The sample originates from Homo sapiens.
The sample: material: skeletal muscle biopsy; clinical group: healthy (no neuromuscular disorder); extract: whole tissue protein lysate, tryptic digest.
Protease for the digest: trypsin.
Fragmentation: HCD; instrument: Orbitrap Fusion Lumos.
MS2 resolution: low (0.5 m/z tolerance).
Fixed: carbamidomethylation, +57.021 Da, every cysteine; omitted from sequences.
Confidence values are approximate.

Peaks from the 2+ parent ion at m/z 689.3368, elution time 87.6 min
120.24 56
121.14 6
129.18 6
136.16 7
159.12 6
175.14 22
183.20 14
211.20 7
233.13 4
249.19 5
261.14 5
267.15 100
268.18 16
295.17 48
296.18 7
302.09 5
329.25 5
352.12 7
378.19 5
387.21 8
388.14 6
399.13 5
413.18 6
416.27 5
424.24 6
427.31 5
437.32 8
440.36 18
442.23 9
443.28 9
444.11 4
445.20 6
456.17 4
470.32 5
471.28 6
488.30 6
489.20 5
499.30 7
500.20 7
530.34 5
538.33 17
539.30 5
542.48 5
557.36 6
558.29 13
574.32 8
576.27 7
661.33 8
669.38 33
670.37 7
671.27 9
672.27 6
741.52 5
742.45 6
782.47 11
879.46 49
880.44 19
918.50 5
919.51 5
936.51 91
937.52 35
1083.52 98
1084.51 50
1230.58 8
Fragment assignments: y1 = 175.14, y3 = 437.32, y4 = 538.33, y5 = 669.38, y6 = 782.47, y7 = 879.46, y7^2+ = 440.36, y8 = 936.51, y9 = 1083.52, y9^2+ = 542.48, y10 = 1230.58, b2 = 295.17, b3 = 442.23, b4 = 499.30, y8-18 = 918.50, b3-18 = 424.24, a2 = 267.15, a4 = 471.28, y4 13C = 539.30, y5 13C = 670.37, y7 13C = 880.44, y8 13C = 937.52, y9 13C = 1084.51
Assignment: FFFGPIMTFDR
Estimated confidence: 0.99
Mods: none | Molecular formula: C68H92N14O15S | Error: +0.2 ppm | Explained intensity: 67% | Bonds covered: 9 of 10 | Neutral mass: 1376.659 Da